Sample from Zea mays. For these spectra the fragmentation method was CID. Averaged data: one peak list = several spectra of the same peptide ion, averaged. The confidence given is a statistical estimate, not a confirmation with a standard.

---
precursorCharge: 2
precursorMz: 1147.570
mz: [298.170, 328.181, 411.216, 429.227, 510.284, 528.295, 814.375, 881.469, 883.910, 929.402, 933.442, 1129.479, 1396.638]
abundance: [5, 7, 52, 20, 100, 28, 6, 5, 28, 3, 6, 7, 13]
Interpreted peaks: 814.38 (y6); 929.40 (y7); 1129.48 (y9); 1396.64 (y12); 883.91 (y16++); 933.44 (y17++); 328.18 (b3); 429.23 (b4); 528.30 (b5); 411.22 (b4-H2O); 510.28 (b5-H2O); 298.17 (internal TVP)
Best match: [+42.0106]-ATLTVPSSVPAVAEDC[+57.0215]EQLHK - 0.90
Elemental formula: C98H160N26O35S; Monoisotopic mass: 2293.1260 Da; Intensity explained: 98%